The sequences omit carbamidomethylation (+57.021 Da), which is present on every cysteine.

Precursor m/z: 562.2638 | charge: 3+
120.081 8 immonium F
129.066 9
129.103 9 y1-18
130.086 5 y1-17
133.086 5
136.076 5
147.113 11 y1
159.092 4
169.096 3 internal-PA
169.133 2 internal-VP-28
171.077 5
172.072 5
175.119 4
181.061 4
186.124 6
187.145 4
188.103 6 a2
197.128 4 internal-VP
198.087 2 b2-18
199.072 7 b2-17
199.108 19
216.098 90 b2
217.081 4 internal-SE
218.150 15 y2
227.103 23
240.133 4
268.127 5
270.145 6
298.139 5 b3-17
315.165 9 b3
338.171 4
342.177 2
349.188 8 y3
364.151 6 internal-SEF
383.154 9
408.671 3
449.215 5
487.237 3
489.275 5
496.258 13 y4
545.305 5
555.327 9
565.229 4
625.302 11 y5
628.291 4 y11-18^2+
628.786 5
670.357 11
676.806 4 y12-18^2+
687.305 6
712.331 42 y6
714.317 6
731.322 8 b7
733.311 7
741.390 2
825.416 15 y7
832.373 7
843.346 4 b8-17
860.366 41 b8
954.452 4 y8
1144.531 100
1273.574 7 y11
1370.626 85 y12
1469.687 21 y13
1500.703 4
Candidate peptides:
- TNVPEPAELSEFMAK with a sodium ion in place of a proton (+21.982 Da) (unlocalised) | 90%
Measured neutral mass: 1683.770 Da

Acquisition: Sample: Arabidopsis thaliana. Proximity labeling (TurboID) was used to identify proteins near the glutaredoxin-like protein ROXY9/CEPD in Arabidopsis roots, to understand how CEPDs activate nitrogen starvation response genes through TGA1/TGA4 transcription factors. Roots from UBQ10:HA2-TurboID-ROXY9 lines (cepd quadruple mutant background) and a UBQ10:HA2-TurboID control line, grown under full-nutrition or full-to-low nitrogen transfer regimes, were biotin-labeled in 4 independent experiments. Sample details: strain: Col-0; material: root; treatment: biotin 150 µM, 1 h; extract: streptavidin pull-down of biotinylated proteins. Protein cleavage by trypsin. Spectra from Q Exactive HF. Multiply charged fragments may be listed at their singly charged m/z, since the data were charge-deconvoluted.